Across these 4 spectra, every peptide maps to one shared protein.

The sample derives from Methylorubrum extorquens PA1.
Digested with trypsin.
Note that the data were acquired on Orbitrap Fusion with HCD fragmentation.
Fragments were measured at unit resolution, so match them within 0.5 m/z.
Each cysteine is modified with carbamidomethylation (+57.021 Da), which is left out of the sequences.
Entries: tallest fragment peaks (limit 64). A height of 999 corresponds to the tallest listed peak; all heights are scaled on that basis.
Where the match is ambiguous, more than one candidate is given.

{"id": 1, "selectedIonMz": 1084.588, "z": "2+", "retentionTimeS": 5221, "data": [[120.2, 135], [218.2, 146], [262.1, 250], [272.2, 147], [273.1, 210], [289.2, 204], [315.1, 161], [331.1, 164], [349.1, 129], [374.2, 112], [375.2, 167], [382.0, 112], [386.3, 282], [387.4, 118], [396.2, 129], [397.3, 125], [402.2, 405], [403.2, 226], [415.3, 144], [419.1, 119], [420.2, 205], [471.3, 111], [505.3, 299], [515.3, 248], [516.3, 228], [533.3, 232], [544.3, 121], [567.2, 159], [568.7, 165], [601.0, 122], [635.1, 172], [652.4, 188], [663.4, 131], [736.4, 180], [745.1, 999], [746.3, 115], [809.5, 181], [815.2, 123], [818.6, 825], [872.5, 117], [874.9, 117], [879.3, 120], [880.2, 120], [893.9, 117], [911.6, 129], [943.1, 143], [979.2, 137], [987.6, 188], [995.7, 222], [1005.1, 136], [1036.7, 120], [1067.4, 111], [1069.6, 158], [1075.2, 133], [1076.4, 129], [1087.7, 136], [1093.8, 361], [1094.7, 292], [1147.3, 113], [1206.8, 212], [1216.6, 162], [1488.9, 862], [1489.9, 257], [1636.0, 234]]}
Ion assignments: 218.2 y2, 289.2 y3, 1036.7 y10, 1093.8 y11, 1488.9 y15, 745.1 y15 2+, 1636.0 y16, 818.6 y16 2+, 262.1 b2, 349.1 b3, 420.2 b4, 533.3 b5, 272.2 y3-NH3, 331.1 b3-H2O, 515.3 b5-H2O, 663.4 b6-NH3, 505.3 a5, 652.4 a6, 402.2 b4-H2O or y4, 874.9 y17 2+ or b17-H2O 2+, 1094.7 y11 iso1, 1489.9 y15 iso1
Proposed peptide: FNSAIFPGLQGGPLMHVIAAK [98%]

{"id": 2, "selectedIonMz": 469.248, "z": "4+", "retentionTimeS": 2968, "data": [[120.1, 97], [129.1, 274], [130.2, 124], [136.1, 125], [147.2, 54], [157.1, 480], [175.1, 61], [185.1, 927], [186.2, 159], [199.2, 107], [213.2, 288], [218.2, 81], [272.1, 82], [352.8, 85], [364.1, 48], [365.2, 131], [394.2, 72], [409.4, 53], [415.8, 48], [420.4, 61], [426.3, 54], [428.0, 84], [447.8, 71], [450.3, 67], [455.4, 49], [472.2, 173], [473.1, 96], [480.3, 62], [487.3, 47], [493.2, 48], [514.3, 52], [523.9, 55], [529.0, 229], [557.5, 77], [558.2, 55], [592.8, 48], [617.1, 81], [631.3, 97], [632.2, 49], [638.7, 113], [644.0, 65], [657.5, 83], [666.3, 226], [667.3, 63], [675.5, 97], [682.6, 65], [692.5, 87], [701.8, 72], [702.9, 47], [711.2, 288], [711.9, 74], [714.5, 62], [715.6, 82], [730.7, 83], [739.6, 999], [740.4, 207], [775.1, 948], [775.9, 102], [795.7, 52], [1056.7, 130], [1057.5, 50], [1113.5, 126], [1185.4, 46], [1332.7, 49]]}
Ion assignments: 147.2 y1, 218.2 y2, 365.2 y3, 480.3 y4, 666.3 y5, 1056.7 y8, 529.0 y8 2+, 638.7 y10 2+, 682.6 y11 2+, 455.4 y11 3+, 711.2 y12 2+, 739.6 y13 2+, 775.1 y14 2+, 213.2 b2, 199.2 b4 2+, 129.1 y1-H2O, 701.8 y12-H2O 2+, 185.1 a2, 120.1 imm F, 136.1 imm Y, 667.3 y5 iso1
Proposed peptide: VIIAGGSGYPRHWDFAK [99%]

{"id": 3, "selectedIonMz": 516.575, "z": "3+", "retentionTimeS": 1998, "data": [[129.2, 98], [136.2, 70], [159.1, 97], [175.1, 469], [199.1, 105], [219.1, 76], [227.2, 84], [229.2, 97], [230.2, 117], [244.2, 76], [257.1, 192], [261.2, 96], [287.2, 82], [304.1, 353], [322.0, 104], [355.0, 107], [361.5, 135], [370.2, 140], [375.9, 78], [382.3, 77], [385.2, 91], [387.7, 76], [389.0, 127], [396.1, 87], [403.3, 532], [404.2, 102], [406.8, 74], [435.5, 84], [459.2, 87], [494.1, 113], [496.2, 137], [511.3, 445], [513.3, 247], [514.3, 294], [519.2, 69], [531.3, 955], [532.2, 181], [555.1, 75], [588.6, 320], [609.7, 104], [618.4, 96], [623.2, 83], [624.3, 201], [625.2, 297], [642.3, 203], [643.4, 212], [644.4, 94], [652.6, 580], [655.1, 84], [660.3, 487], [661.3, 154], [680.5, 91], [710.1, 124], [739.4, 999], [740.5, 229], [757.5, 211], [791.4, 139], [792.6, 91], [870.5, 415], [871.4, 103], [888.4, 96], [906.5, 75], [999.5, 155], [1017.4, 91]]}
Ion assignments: 175.1 y1, 304.1 y2, 403.3 y3, 531.3 y4, 660.3 y5, 791.4 y6, 906.5 y7, 588.6 y9 2+, 652.6 y10 2+, 710.1 y11 2+, 642.3 b5, 757.5 b6, 888.4 b7, 1017.4 b8, 287.2 y2-NH3, 513.3 y4-H2O, 514.3 y4-NH3, 227.2 b2-H2O, 624.3 b5-H2O, 739.4 b6-H2O, 999.5 b8-H2O, 643.4 y10-H2O 2+ or y5-NH3, 404.2 y3 iso1, 532.2 y4 iso1, 661.3 y5 iso1, 740.5 b6-H2O iso1, 792.6 y6 iso1
Proposed peptide: EDQRIDMEQVER [99%]

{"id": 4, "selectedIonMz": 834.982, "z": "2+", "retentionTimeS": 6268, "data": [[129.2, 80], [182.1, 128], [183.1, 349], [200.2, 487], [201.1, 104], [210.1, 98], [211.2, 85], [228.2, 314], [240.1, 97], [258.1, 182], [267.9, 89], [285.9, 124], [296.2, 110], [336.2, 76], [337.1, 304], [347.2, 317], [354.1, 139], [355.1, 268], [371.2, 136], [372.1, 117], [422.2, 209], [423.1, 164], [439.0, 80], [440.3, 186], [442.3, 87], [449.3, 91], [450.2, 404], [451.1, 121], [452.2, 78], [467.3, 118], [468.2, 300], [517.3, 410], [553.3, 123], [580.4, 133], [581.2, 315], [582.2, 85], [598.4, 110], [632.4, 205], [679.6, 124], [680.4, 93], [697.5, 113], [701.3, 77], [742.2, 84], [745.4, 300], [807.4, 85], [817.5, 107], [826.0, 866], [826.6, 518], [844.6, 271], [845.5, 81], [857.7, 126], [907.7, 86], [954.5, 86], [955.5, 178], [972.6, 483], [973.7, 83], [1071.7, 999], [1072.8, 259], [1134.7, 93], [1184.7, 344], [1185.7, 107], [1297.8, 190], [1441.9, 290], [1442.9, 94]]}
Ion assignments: 347.2 y3, 517.3 y5, 632.4 y6, 745.4 y7, 844.6 y8, 972.6 y9, 1071.7 y10, 1184.7 y11, 1297.8 y12, 1441.9 y14, 228.2 b2, 598.4 b6, 697.5 b7, 129.2 y1-H2O, 258.1 y2-H2O, 442.3 y4-H2O, 954.5 y9-H2O, 955.5 y9-NH3, 210.1 b2-H2O, 355.1 b4-NH3, 467.3 b5-H2O, 468.2 b5-NH3, 580.4 b6-H2O, 679.6 b7-H2O, 1134.7 b11-H2O, 200.2 a2, 826.0 p-H2O 2+, 845.5 y8 iso1, 973.7 y9 iso1, 1072.8 y10 iso1, 1185.7 y11 iso1, 1442.9 y14 iso1
Proposed peptide: QVGSLIVQVLDGIAEK [99%]

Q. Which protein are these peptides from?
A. Serine hydroxymethyltransferase (glyA, A9VYW6).

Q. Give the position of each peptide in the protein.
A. EDQRIDMEQVER (162-173), VIIAGGSGYPRHWDFAK (182-198), FNSAIFPGLQGGPLMHVIAAK (263-283), QVGSLIVQVLDGIAEK (392-407).

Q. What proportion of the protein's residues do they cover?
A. 15% of the protein: 66 of 434 residues.